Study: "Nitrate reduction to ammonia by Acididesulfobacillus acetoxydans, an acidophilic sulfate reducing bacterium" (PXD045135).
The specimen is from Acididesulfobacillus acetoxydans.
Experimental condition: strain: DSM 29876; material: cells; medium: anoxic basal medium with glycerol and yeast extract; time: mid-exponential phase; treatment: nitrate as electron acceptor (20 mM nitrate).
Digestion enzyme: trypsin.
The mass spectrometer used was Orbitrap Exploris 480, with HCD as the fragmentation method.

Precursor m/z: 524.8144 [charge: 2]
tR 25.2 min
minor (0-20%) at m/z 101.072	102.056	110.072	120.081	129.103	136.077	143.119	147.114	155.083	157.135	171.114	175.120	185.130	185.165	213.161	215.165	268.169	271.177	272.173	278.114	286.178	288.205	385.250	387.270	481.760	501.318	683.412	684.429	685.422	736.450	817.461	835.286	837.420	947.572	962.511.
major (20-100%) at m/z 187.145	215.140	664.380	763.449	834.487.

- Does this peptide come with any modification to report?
  The answer is no.

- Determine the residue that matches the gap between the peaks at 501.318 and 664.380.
  A gap of 163.062 fits tyrosine (Y), residue mass 163.063.

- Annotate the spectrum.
  immonium Y (136.077) | internal AV-28 (143.119) | internal LA-28 (157.135) | internal AV (171.114) | y1 (175.120) | internal LA (185.130) | internal VI-28 (185.165) | a2 (187.145) | internal VI (213.161) | b2 (215.140) | b3-18 (268.169) | y2-17 (271.177) | internal YN (278.114) | b3 (286.178) | y2 (288.205) | b4 (385.250) | y3 (387.270) | y4 (501.318) | y5 (664.380) | y6 (763.449) | y7-17 (817.461) | y7 (834.487) | y8 (947.572)

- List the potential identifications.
  TLAVYNVIR
ID confidence: confident
Lower-ranked matches: none in contention

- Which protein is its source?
  Homoserine dehydrogenase (DEACI_0775, A0A8S0WYT0), residues 416 to 424.

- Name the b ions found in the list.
  b2, b3 and b4.

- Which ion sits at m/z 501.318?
  Ion y4 is the peak at m/z 501.318: the last 4 residues (NVIR), charge 1+.

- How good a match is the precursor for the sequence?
  The error is +6.3 ppm, given a calculated m/z of 524.8111.